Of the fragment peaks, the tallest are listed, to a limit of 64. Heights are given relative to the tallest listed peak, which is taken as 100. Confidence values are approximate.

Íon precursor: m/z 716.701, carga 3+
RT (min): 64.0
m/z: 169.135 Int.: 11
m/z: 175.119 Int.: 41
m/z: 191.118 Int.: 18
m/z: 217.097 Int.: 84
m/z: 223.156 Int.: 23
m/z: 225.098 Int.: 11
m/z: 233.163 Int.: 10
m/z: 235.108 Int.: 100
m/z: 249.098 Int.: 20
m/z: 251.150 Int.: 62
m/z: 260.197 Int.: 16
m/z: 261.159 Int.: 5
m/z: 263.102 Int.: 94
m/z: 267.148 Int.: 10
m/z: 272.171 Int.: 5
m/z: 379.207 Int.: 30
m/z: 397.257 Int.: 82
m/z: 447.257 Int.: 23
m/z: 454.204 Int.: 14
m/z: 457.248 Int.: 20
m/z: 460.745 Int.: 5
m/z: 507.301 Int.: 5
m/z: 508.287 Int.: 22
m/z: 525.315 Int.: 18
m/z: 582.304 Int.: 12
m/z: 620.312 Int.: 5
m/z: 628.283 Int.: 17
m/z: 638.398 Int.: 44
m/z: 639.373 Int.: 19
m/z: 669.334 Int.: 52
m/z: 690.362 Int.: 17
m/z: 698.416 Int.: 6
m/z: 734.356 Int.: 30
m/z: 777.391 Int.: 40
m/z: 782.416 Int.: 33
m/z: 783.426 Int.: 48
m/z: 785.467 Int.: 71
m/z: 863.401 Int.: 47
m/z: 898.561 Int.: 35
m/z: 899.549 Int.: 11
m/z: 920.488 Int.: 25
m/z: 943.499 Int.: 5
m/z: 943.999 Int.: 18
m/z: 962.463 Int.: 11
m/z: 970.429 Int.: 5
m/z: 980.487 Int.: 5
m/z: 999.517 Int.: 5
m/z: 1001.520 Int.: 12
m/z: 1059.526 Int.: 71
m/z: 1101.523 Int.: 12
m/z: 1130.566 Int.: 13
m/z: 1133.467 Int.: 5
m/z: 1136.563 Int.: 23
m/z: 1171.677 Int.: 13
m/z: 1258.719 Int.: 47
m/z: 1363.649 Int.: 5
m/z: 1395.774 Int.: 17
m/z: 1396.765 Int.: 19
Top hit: FDSGFQAHSSSVLFLQHLK (high)
Chemical formula: C99H146N26O28 | Matched intensity: 40% | Bond coverage: 9 of 18 | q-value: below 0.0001 | Order not fixed by the main ion series: F1-D2, S3-A7, S10-L13, L18-K19
Marked peaks: 260.197: y2 +LK | 397.257: y3 +H | 525.315: y4 +Q | 638.398: y5 +L | 785.467: y6 +F | 1171.677: y10 | 1258.719: y11 +S | 1395.774: y12 +H | 943.499: y17++ | 263.102: b2 +FD | 507.301: y4-H2O | 508.287: y4-NH3 | 1133.467: b11-H2O | 235.108: a2 | 379.207: internal LQH | 447.257: internal SVLF | 1396.765: y12 13C

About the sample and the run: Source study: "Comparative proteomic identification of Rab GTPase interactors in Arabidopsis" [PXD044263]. Sample species: Arabidopsis thaliana. The study sought candidate interactors of post-Golgi Rab GTPases in Arabidopsis roots. GFP-tagged RAB-A5c, RAB-A2a and RAB-G3f were pulled down with anti-GFP beads from crosslinked microsomes, with untagged wild-type Col-0 plants as control, about three replicates per line. Interactor lists were ranked by comparing the proteomes. The sample: strain: Col-0; material: roots; treatment: naphthyl acetic acid; dose: 5 µM; time: 3 days after treatment (17 days growth); medium: 0.3x Murashige and Skoog, 1% sucrose, liquid; extract: anti-GFP co-immunoprecipitation of crosslinked microsomes. The protein sample was treated with trypsin for digestion. MS/MS acquired on Q Exactive.